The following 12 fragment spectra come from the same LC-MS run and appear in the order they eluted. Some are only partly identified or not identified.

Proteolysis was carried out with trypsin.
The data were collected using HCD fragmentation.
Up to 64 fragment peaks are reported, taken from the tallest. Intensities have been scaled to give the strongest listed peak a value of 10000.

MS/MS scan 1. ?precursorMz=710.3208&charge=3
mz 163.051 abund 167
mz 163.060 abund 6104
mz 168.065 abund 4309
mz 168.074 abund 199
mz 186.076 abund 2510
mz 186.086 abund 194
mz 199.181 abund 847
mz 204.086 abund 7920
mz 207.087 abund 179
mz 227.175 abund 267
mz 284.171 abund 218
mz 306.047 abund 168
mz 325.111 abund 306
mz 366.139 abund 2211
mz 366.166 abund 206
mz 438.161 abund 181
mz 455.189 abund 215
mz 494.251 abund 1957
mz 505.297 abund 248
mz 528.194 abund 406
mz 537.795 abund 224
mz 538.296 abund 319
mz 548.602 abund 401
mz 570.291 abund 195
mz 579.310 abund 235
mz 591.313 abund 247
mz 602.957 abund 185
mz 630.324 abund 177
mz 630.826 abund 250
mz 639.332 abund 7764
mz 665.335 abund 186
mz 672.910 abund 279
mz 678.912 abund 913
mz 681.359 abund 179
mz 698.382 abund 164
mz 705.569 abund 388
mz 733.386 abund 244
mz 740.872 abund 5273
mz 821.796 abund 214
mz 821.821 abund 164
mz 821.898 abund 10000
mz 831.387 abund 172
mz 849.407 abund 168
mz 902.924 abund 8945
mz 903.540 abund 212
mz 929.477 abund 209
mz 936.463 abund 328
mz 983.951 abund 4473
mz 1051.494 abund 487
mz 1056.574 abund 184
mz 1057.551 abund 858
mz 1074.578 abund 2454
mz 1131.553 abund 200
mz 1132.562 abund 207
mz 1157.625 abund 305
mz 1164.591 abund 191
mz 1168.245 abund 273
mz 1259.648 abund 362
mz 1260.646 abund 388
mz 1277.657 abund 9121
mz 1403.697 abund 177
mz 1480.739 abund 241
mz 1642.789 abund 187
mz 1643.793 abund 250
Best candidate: LIDNN(HexNAc2Hex4)KTEK [probable, 90%]
Mods: an N-glycan of composition HexNAc2Hex4 on N5 | Monoisotopic mass: 2127.9417 Da | Cleavages seen: 4 of 8 | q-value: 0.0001
Fragment annotation: 168.065: oxonium HexNAc-2H2O, 186.076: oxonium HexNAc-H2O, 199.181: a2, 204.086: oxonium HexNAc, 227.175: b2, 366.139: oxonium HexHexNAc, 494.251: Y2^3, 505.297: y4, 528.194: oxonium Hex2HexNAc, 537.795: Y0^2, 570.291: b5, 639.332: Y1^2, 681.359: b6-NH3, 698.382: b6, 733.386: y6, 740.872: Y2^2, 821.898: Y3^2, 831.387: y7-NH3, 902.924: Y4^2, 983.951: Y5^2, 1074.578: Y0, 1277.657: Y1, 1480.739: Y2, 1642.789: Y3, 1643.793: Y3 M+1

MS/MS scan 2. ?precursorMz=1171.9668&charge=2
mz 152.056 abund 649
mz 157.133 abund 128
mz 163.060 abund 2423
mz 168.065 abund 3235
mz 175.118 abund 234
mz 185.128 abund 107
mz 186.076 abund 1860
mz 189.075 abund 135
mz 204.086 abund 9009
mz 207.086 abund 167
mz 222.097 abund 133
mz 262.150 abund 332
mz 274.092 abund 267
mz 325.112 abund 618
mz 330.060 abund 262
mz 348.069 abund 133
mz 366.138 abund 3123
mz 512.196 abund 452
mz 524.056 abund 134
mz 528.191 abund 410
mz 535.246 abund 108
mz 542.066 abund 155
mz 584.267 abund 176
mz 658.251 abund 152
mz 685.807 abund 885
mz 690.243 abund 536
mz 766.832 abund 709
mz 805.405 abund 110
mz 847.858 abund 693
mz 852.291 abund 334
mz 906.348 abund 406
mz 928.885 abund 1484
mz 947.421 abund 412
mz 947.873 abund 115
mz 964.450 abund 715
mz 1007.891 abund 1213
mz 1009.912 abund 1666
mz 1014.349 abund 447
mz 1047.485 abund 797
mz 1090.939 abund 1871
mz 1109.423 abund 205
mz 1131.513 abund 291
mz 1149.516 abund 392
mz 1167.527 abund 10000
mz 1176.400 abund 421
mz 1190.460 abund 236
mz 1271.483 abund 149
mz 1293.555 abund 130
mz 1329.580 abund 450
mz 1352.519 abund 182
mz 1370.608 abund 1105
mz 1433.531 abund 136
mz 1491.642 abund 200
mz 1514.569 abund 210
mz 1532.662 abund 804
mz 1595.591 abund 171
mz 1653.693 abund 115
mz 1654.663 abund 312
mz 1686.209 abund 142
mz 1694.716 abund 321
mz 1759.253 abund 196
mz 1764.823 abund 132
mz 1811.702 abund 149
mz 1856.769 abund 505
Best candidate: ALM(ox)N(HexNAc2Hex5Fuc1)GSESR [probable, 90%]
Mods: oxidation on M3 and an N-glycan of composition HexNAc2Hex5Fuc1 on N4 | Monoisotopic mass: 2341.9201 Da | Cleavages seen: 4 of 8 | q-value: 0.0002
Fragment annotation: 157.133: a2, 168.065: oxonium HexNAc-2H2O, 175.118: y1, 185.128: b2, 186.076: oxonium HexNAc-H2O, 204.086: oxonium HexNAc, 262.150: y2, 366.138: oxonium HexHexNAc, 512.196: oxonium HexHexNAcFuc, 528.191: oxonium Hex2HexNAc, 535.246: y5, 766.832: Y2+Fuc^2, 1329.580: Y1+Fuc, 1532.662: Y2+Fuc

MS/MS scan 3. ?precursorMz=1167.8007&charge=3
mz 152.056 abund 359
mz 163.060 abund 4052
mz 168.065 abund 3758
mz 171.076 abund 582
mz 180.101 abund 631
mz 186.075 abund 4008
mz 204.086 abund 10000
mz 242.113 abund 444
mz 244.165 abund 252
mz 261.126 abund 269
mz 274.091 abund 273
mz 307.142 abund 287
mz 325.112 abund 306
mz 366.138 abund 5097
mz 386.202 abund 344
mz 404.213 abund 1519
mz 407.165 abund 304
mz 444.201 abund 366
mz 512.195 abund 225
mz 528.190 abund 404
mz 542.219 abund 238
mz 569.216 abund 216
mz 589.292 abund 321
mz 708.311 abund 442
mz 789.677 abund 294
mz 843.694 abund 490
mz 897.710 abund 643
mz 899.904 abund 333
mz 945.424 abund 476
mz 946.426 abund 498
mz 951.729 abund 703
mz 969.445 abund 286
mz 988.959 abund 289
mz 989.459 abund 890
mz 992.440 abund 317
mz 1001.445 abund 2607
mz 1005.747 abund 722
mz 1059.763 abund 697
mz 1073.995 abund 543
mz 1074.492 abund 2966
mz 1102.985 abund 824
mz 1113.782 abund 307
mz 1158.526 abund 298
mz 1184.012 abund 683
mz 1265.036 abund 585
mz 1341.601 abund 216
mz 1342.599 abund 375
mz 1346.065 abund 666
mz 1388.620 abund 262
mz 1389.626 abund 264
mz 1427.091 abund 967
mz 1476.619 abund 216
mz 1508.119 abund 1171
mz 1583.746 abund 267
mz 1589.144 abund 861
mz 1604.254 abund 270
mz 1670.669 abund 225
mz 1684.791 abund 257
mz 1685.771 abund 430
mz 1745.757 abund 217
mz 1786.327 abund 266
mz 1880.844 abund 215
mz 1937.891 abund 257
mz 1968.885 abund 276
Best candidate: LM(ox)STEASQNITYHC(cam)K with an N-glycan of about 1703 Da, composition not settled [probable, 90%]
Fragment annotation: 168.065: oxonium HexNAc-2H2O, 186.075: oxonium HexNAc-H2O, 204.086: oxonium HexNAc, 261.126: b2, 307.142: y2, 366.138: oxonium HexHexNAc, 444.201: y3, 528.190: oxonium Hex2HexNAc, 708.311: y5, 789.677: Y3^3, 843.694: Y4^3, 897.710: Y5^3, 899.904: Y0^2, 1001.445: Y1^2, 1074.492: b10-NH3, 1102.985: Y2^2, 1184.012: Y3^2, 1265.036: Y4^2, 1346.065: Y5^2

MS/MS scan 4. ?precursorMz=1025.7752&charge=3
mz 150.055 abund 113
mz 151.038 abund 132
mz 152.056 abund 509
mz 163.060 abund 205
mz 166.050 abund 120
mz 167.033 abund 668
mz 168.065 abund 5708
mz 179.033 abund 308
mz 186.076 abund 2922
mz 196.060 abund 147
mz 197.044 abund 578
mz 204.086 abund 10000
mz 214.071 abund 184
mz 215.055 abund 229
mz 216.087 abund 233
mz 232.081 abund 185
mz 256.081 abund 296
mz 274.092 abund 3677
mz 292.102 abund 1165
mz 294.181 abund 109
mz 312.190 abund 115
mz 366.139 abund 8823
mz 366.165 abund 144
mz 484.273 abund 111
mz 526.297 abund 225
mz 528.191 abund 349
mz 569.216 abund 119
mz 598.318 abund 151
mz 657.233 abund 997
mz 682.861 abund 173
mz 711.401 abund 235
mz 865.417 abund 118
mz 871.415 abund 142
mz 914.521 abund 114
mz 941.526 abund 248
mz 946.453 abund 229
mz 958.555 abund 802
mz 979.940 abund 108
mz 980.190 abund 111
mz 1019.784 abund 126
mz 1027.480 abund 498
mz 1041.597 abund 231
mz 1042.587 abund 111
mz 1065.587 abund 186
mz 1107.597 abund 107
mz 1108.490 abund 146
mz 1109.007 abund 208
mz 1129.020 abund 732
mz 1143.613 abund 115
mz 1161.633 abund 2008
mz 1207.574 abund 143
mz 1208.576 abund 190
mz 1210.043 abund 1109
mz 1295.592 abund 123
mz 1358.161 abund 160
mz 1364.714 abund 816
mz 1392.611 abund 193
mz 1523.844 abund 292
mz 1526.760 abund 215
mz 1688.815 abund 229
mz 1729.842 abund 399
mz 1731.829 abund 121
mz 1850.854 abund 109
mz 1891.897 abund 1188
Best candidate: TPLTAN(HexNAc5Hex5NeuAc1)ITK [probable, 90%]
Mods: an N-glycan of composition HexNAc5Hex5NeuAc1 on N6 | Monoisotopic mass: 3074.3059 Da | Cleavages seen: 4 of 8 | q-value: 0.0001
Fragment annotation: 168.065: oxonium HexNAc-2H2O, 186.076: oxonium HexNAc-H2O, 204.086: oxonium HexNAc, 274.092: oxonium NeuAc-H2O, 292.102: oxonium NeuAc, 294.181: b3-H2O, 312.190: b3, 366.139: oxonium HexHexNAc, 484.273: b5, 528.191: oxonium Hex2HexNAc, 598.318: b6, 657.233: oxonium HexHexNAcNeuAc, 682.861: Y2^2, 711.401: b7, 958.555: Y0, 1161.633: Y1, 1364.714: Y2, 1526.760: Y3, 1688.815: Y4, 1850.854: Y5

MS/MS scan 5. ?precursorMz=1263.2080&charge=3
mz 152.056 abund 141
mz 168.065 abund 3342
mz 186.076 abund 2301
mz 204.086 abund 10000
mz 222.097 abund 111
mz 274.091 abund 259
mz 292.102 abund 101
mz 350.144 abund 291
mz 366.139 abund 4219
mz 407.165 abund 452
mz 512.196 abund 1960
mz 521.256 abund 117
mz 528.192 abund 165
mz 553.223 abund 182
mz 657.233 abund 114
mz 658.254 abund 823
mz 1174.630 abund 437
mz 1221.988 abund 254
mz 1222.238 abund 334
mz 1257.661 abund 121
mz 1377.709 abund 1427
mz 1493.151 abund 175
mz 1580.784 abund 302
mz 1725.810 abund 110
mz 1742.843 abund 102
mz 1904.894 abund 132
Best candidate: no reliable match

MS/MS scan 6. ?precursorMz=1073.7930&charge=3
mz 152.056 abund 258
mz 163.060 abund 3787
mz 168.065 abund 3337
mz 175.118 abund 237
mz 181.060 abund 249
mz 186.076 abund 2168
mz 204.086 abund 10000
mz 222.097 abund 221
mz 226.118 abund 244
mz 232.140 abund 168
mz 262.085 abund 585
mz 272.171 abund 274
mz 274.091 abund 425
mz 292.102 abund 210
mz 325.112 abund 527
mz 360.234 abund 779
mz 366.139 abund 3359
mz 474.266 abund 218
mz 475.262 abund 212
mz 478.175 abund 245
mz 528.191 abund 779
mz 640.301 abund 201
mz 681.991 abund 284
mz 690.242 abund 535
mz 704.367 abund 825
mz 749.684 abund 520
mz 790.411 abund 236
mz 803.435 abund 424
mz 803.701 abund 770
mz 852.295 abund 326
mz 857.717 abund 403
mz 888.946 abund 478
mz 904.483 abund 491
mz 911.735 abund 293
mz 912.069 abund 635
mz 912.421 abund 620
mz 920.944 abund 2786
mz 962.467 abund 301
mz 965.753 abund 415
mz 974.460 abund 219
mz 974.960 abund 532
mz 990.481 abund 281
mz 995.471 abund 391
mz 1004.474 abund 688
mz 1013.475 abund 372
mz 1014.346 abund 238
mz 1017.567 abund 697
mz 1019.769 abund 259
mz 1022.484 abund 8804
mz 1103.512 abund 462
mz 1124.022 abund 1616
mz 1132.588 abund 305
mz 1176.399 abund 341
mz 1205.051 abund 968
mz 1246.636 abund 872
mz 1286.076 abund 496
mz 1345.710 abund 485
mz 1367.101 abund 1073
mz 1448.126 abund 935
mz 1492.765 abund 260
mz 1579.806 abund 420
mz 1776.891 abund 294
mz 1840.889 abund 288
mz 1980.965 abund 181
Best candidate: NM(ox)SFVNDLTVTQDGRK carrying about 1378 Da of N-glycan of unsettled composition [probable, 90%]
Fragment annotation: 168.065: oxonium HexNAc-2H2O, 186.076: oxonium HexNAc-H2O, 204.086: oxonium HexNAc, 262.085: b2, 360.234: y3, 366.139: oxonium HexHexNAc, 475.262: y4, 478.175: b4-H2O, 528.191: oxonium Hex2HexNAc, 681.991: Y1^3, 704.367: y6, 749.684: Y2^3, 790.411: y14^2, 803.435: y7, 803.701: Y3^3, 857.717: Y4^3, 904.483: y8, 911.735: Y5^3, 912.069: Y5^3 M+1, 920.944: Y0^2, 974.460: b9-CH4SO, 1017.567: y9, 1022.484: Y1^2, 1124.022: Y2^2, 1132.588: y10, 1205.051: Y3^2, 1246.636: y11, 1286.076: Y4^2, 1345.710: y12, 1367.101: Y5^2, 1492.765: y13, 1579.806: y14, 1840.889: Y0

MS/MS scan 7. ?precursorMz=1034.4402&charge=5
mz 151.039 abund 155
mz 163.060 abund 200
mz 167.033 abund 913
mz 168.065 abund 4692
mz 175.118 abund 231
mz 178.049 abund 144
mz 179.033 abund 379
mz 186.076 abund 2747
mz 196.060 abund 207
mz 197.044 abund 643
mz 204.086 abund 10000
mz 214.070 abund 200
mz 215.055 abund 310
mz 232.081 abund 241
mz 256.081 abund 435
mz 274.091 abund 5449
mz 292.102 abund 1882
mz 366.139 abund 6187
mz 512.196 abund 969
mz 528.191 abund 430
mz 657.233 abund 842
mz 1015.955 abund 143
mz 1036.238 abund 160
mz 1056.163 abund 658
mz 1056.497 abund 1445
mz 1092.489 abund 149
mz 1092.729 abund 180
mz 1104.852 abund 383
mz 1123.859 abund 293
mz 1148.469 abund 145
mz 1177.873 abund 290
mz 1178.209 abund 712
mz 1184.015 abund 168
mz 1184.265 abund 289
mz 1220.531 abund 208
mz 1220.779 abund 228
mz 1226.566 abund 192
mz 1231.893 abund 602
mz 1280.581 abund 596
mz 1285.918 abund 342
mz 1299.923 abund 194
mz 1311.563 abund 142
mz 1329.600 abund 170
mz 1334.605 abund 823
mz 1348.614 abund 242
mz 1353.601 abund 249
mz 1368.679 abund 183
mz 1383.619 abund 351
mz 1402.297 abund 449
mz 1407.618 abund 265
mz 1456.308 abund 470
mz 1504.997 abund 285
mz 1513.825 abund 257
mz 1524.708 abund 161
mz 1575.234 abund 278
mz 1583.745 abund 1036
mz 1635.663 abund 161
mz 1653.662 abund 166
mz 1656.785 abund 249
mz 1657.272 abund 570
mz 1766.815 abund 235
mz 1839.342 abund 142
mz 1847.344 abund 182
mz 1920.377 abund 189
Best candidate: none found

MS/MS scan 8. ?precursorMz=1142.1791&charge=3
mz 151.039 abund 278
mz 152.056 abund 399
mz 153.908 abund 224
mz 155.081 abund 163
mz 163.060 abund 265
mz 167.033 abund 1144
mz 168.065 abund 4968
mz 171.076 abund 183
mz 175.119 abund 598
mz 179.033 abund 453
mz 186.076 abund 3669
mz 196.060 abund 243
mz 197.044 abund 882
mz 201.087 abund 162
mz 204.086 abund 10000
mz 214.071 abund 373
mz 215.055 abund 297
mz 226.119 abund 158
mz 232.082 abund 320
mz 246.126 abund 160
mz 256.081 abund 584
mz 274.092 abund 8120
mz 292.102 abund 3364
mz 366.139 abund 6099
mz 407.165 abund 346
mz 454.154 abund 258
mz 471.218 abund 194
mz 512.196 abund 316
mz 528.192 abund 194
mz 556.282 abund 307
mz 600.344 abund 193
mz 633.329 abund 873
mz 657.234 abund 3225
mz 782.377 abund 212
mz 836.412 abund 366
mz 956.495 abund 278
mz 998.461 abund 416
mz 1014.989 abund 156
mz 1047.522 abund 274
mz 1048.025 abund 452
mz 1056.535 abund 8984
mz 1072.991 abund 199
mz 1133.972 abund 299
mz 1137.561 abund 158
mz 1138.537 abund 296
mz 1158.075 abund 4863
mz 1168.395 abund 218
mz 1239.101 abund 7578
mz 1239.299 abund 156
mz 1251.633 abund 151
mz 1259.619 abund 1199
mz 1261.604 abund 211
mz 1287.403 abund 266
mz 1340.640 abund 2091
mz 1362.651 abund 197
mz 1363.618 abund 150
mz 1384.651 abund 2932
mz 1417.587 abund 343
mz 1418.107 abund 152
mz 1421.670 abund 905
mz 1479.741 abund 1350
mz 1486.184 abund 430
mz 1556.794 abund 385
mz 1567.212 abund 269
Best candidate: unassigned

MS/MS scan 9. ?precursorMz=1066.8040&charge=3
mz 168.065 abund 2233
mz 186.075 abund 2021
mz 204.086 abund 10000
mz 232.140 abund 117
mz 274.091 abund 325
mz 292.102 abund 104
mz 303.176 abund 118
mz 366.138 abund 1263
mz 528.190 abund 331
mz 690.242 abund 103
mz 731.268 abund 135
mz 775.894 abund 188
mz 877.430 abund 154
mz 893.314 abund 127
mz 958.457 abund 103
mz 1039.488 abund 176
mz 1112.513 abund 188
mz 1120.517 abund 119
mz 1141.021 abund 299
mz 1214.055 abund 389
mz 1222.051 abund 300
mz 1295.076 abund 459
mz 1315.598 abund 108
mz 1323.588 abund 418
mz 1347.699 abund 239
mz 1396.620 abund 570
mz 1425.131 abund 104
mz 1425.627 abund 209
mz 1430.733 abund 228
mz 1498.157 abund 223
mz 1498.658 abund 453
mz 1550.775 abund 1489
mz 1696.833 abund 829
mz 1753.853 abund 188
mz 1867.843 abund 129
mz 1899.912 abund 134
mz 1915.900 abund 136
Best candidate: unassigned

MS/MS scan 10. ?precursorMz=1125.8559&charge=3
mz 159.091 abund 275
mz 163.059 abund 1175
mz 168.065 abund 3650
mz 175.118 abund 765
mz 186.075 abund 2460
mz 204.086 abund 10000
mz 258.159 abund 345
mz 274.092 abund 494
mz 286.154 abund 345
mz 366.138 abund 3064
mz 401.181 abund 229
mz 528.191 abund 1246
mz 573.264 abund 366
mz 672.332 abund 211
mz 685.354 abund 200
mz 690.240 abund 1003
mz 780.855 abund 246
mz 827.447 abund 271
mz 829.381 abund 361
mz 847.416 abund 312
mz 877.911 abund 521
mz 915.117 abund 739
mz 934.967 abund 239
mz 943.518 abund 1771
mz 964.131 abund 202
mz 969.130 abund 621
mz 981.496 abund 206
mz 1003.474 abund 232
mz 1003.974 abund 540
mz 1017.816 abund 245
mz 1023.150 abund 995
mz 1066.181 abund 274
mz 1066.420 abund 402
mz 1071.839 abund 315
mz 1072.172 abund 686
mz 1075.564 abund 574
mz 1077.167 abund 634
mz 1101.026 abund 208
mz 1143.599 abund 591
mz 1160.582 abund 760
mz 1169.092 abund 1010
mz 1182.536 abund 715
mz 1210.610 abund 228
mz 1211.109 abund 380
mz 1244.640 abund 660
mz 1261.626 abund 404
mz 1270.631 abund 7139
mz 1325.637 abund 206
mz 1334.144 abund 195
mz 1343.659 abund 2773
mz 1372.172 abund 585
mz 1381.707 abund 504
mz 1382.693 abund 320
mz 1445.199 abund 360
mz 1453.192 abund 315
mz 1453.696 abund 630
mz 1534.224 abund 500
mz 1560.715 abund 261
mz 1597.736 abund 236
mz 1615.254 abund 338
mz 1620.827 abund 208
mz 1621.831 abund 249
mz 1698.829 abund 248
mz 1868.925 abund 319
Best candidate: VWDTAVGLNHTAEPSLQTLER plus an N-glycan near 1038 Da; its composition is open [probable, 90%]
Fragment annotation: 159.091: immonium W, 168.065: oxonium HexNAc-2H2O, 175.118: y1, 186.075: oxonium HexNAc-H2O, 204.086: oxonium HexNAc, 258.159: a2, 286.154: b2, 366.138: oxonium HexHexNAc, 401.181: b3, 528.191: oxonium Hex2HexNAc, 573.264: b5, 672.332: b6, 847.416: Y1^3, 915.117: Y2^3, 943.518: y8, 969.130: Y3^3, 1023.150: Y4^3, 1077.167: Y5^3, 1143.599: y10, 1169.092: Y0^2, 1244.640: y11, 1270.631: Y1^2, 1343.659: Y1+Fuc^2, 1372.172: Y2^2, 1381.707: y12, 1445.199: Y2+Fuc^2, 1453.192: Y3^2, 1453.696: Y3^2 M+1, 1534.224: Y4^2, 1615.254: Y5^2

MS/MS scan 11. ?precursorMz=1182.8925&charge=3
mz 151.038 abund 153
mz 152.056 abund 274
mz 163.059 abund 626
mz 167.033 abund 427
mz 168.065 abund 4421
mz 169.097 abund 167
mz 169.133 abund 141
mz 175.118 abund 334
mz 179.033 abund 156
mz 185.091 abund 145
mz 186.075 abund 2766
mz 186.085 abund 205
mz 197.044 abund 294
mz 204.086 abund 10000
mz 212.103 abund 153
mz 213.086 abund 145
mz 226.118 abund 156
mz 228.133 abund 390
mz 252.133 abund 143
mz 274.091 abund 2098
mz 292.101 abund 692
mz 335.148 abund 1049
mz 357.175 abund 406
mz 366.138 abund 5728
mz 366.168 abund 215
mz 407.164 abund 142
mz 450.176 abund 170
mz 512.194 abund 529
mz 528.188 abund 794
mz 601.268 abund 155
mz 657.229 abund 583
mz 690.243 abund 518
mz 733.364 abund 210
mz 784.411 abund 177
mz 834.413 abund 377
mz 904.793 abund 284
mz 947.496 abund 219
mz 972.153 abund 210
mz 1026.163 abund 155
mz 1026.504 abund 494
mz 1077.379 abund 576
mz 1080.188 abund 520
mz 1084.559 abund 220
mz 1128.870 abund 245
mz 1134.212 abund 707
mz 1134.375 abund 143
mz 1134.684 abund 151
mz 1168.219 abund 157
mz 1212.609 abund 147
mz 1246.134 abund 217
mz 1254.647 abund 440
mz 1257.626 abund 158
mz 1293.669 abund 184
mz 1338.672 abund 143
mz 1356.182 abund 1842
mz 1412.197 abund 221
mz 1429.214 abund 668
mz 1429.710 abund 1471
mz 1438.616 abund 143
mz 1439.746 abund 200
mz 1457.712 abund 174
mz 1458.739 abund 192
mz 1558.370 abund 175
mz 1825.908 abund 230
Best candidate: VQEVLNGTEVNLQHLTALVDC(cam)R, glycosylated (about 1038 Da of glycan, composition uncertain) [probable, 90%]
Fragment annotation: 168.065: oxonium HexNAc-2H2O, 175.118: y1, 186.075: oxonium HexNAc-H2O, 204.086: oxonium HexNAc, 228.133: b2, 335.148: y2, 357.175: b3, 366.138: oxonium HexHexNAc, 450.176: y3, 512.194: oxonium HexHexNAcFuc, 528.188: oxonium Hex2HexNAc, 733.364: y6, 834.413: y7, 947.496: y8, 972.153: Y2^3, 1026.163: Y3^3, 1026.504: Y3^3 M+1, 1080.188: Y4^3, 1084.559: y9, 1134.212: Y5^3, 1212.609: y10, 1254.647: Y0^2, 1356.182: Y1^2, 1429.214: Y1+Fuc^2, 1429.710: Y1+Fuc^2 M+1, 1439.746: y12, 1457.712: Y2^2, 1825.908: y16

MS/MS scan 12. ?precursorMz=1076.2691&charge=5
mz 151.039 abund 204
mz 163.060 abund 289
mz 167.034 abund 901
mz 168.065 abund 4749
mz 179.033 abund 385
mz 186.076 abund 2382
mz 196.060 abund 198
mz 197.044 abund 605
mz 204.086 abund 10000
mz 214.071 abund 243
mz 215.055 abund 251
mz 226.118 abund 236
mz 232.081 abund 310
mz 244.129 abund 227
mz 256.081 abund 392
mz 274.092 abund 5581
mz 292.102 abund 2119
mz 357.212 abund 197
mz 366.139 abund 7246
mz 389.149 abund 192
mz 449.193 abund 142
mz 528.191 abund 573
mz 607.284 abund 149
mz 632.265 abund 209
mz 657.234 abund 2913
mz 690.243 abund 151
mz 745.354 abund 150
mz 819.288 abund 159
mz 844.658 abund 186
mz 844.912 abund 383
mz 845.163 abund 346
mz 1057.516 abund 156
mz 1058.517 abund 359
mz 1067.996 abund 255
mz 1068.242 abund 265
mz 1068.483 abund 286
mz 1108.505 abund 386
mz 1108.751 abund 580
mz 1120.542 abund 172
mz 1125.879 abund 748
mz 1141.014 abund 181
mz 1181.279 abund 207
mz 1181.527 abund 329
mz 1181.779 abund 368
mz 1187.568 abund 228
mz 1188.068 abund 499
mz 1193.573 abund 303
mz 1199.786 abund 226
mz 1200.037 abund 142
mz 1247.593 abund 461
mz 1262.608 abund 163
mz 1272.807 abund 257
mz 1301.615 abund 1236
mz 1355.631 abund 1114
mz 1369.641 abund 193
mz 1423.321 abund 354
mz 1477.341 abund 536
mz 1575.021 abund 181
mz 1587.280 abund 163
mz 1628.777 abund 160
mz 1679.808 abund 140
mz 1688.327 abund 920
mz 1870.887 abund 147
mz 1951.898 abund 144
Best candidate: DKIC(cam)DLLVANNHFAHFFAPQN(HexNAc4Hex5NeuAc2)LTNMNK [probable, 90%]
Mods: carbamidomethylation on C4 and an N-glycan of composition HexNAc4Hex5NeuAc2 on N21 | Monoisotopic mass: 5376.3107 Da | Cleavages seen: 7 of 26 | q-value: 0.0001
Fragment annotation: 168.065: oxonium HexNAc-2H2O, 186.076: oxonium HexNAc-H2O, 204.086: oxonium HexNAc, 226.118: b2-H2O, 244.129: b2, 274.092: oxonium NeuAc-H2O, 292.102: oxonium NeuAc, 357.212: b3, 366.139: oxonium HexHexNAc, 389.149: IC(cam)D internal, 528.191: oxonium Hex2HexNAc, 607.284: y5, 632.265: b5, 657.234: oxonium HexHexNAcNeuAc, 745.354: b6, 844.658: Y1^4, 844.912: Y1^4 M+1, 845.163: Y1^4 M+2, 1057.516: b18^2, 1108.505: y19^2, 1125.879: Y1^3, 1193.573: Y2^3, 1247.593: Y3^3, 1262.608: y22-NH3^2, 1301.615: Y4^3, 1355.631: Y5^3, 1688.327: Y1^2, 1870.887: Y3^2, 1951.898: Y4^2